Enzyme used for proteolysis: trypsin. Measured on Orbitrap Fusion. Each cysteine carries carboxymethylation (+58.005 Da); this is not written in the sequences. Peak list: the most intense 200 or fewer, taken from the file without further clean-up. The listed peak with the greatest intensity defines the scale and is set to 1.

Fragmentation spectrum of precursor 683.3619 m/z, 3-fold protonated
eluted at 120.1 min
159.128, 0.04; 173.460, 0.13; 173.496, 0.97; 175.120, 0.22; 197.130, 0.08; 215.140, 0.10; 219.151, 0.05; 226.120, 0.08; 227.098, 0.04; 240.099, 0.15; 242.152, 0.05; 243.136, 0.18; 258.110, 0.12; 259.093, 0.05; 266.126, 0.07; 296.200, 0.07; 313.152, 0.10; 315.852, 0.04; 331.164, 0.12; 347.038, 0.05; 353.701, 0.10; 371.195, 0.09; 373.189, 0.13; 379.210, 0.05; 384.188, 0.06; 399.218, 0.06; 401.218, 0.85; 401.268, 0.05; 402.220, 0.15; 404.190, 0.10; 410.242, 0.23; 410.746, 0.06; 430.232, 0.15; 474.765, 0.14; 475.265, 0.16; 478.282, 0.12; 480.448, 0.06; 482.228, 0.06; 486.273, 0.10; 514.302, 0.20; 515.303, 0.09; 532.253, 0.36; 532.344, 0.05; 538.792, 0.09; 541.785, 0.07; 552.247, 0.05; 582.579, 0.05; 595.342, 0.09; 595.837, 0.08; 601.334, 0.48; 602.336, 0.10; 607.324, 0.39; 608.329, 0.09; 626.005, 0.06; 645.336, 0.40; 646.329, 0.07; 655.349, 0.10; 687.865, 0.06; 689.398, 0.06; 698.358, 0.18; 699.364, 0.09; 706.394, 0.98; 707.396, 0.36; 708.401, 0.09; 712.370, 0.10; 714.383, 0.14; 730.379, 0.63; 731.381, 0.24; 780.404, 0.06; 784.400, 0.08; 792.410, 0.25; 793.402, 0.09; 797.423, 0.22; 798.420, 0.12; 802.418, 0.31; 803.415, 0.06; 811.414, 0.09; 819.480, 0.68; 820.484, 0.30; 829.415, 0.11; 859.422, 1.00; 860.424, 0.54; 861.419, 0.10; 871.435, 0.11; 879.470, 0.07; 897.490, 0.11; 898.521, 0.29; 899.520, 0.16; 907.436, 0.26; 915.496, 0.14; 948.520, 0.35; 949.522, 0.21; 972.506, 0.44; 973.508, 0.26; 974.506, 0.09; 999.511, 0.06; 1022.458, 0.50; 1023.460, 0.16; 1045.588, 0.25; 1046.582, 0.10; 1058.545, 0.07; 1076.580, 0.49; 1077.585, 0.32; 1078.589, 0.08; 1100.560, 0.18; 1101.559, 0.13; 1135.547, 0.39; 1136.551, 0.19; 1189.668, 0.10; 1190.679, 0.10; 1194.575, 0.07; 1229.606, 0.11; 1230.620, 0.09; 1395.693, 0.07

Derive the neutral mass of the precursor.
2047.064 Da, the result of (m/z minus 1.00728) times 3.

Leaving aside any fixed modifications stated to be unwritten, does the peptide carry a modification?
No, there is none to report.

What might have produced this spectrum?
{"HQLVEVIEQLEESLPER": "99%"}

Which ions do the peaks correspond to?
y1 = 175.120; y3 = 401.218; y4 = 514.302; y5 = 601.334; y6 = 730.379; y7 = 859.422; y8 = 972.506; y9 = 1100.560; y10 = 1229.606; b2 = 266.126; b3 = 379.210; b4 = 478.282; b5 = 607.324; b6 = 706.394; b6^2 = 353.701; b7 = 819.480; b7^2 = 410.242; b8 = 948.520; b8^2 = 474.765; b9 = 1076.580; b9^2 = 538.792; b10 = 1189.668; b10^2 = 595.342; y3-NH3 = 384.188; y6-H2O = 712.370; y9-H2O^2 = 541.785; int(IE-CO) = 215.140; int(EQ-H2O) = 240.099; int(QL) = 242.152; int(IE) = 243.136; int(EQ) = 258.110; int(EE) = 259.093; int(IEQ) = 371.195; y3 iso1 = 402.220; b7^2 iso1 = 410.746; b8^2 iso1 = 475.265; y4 iso1 = 515.303; y5 iso1 = 602.336; b5 iso1 = 608.329; b6 iso1 = 707.396; b6 iso2 = 708.401; y6 iso1 = 731.381; b7 iso1 = 820.484; y7 iso1 = 860.424; b8 iso1 = 949.522; y8 iso1 = 973.508; y8 iso2 = 974.506; b9 iso1 = 1077.585; b9 iso2 = 1078.589; y9 iso1 = 1101.559; b10 iso1 = 1190.679; y10 iso1 = 1230.620
Probable second peptide in the scan: TTQVPQFILDDFIQNDR (3+, m/z 684.01): b3 = 331.164; y3 = 404.190; b4 = 430.232; y4 = 532.253; y5 = 645.336; b6 = 655.349; y6 = 792.410; b7 = 802.418; y7 = 907.436; b8 = 915.496; y8 = 1022.458; y9 = 1135.547; y11 = 1395.693